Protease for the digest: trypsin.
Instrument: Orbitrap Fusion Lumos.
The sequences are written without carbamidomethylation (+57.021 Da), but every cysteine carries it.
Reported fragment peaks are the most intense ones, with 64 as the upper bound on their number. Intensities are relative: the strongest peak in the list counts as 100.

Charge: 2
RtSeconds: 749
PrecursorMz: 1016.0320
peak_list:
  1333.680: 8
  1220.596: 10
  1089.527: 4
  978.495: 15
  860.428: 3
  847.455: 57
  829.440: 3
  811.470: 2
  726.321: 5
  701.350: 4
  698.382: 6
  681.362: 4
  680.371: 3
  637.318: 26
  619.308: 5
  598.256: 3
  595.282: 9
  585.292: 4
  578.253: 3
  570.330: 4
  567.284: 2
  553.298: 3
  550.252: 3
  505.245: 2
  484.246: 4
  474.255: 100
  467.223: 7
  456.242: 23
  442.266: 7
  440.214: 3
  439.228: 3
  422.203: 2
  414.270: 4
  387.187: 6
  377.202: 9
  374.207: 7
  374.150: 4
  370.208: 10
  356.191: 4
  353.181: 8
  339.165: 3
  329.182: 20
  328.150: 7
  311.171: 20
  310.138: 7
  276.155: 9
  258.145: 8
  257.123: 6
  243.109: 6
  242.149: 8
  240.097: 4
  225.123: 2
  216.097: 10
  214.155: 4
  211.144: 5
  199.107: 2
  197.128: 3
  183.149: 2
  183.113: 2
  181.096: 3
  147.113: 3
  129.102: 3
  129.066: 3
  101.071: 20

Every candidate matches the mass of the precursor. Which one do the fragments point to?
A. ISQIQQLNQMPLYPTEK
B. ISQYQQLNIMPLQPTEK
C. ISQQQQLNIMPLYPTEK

(A)
Ion types: b and y; matched: 14 for A, 5 for B and 9 for C.

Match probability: 99%
What each peak is:
mz,ion
101.071,Q immonium
129.102,y(1)-H2O
147.113,y(1)
181.096,int. PT-H2O
183.113,b(2)-H2O
183.149,int. PL-CO
199.107,int. PT
211.144,int. PL
214.155,int. QI-CO
216.097,int. SQ
242.149,int. QI
243.109,int. NQ
257.123,int. QQ
258.145,y(2)-H2O
276.155,y(2)
310.138,int. PTE-H2O
311.171,b(3)-H2O
328.150,int. PTE
329.182,b(3)
356.191,int. QLN
370.208,int. QIQ
374.150,int. NQM
374.207,int. PLY
377.202,y(3)
414.270,a(4)
442.266,b(4)
456.242,y(4)-H2O
474.255,y(4)
505.245,int. MPLY
553.298,b(5)-NH3
570.330,b(5)
619.308,y(5)-H2O
637.318,y(5)
680.371,b(6)-H2O
681.362,b(6)-NH3
698.382,b(6)
701.350,int. PLYPTE
811.470,b(7)
829.440,y(7)-H2O
847.455,y(7)
978.495,y(8)
1089.527,y(9)-NH3
1220.596,y(10)
1333.680,y(11)